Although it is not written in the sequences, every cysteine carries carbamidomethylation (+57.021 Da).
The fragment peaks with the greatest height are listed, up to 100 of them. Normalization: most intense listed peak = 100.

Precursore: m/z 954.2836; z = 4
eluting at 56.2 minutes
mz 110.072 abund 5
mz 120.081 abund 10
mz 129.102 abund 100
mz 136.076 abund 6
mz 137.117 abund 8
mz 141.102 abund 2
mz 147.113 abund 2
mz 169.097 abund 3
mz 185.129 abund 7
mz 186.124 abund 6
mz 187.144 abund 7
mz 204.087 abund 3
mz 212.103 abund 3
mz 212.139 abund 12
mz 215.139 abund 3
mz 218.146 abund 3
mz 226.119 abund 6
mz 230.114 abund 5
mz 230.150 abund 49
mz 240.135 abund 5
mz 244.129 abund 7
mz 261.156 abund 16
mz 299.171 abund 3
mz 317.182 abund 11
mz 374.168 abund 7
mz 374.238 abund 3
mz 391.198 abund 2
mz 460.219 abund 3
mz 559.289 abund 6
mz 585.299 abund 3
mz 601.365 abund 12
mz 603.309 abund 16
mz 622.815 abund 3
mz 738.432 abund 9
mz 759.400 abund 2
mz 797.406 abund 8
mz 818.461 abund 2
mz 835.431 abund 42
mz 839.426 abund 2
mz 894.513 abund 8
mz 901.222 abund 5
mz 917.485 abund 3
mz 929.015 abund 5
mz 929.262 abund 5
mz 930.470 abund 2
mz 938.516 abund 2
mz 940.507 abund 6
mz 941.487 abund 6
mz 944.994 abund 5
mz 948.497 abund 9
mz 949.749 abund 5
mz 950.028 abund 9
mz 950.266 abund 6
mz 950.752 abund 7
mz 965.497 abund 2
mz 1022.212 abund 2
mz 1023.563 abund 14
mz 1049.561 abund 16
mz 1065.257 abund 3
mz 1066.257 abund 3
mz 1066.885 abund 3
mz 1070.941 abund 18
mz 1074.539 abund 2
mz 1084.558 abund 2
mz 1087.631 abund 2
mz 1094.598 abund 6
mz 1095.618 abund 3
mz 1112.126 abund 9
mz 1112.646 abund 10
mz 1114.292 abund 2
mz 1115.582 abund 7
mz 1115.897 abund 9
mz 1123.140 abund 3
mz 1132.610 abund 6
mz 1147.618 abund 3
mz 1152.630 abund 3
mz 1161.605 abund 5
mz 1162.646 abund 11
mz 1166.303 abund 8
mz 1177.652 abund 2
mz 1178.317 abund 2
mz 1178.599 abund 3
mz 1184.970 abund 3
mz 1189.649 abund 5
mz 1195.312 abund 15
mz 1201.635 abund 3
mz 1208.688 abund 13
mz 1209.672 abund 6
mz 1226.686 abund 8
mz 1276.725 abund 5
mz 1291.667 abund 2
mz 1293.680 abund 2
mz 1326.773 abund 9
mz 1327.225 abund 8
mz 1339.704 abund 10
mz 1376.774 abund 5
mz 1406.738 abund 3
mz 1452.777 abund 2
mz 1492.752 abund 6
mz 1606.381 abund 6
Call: TKSTGGAPTFNVTVTKTDKTLVLLMGKEGVHGGLINK at M+1 0.90
Mods: none | Intensity explained: 58% | Protein match: Profilin-1 (PFN1, P07737) | Protein positions: 90-126 | Protein's organism: Homo sapiens | Neutral mass: 3813.105 Da (M+1 peak) | Stretches of unproven order: T1-K2, P8-F10, N11-V12, T13-V14, T15-K16, T17-L23, G26-K27, G29-V30, G32-L34
Interpreted peaks: 147.113 y1, 261.156 y2, 374.238 y3, 601.365 y6, 738.432 y7, 894.513 y9, 1023.563 y10, 1208.688 y12, 1339.704 y13, 1452.777 y14, 1112.126 y21++, 1226.686 y23++, 1326.773 y25++, 1070.941 y30+++, 1094.598 y31+++, 1132.610 y33+++, 1166.303 y34+++, 1195.312 y35+++, 230.150 b2, 317.182 b3, 603.309 b7, 948.497 b10, 1161.605 b12, 1184.970 b35+++, 129.102 y1-H2O, 244.129 y2-NH3, 212.139 b2-H2O, 299.171 b3-H2O, 585.299 b7-H2O, 930.470 b10-H2O, 622.815 b13-H2O++, 141.102 int(AP-CO), 169.097 int(AP), 186.124 int(GK), 187.144 int(TL-CO), 215.139 int(TL), 226.119 int(GAP), 460.219 int(PTFN), 559.289 int(PTFNV), 110.072 Imm-H, 120.081 Imm-F

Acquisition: Sample species: Homo sapiens. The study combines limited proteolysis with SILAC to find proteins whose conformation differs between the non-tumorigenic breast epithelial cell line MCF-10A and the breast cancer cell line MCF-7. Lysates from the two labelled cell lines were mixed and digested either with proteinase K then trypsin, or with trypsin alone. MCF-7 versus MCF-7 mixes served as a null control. Sample conditions: material: cell lysate; method: SILAC, Q Exactive; silac pair: MCF-10A vs MCF-7. Digestion was done with trypsin. Fragmentation: HCD.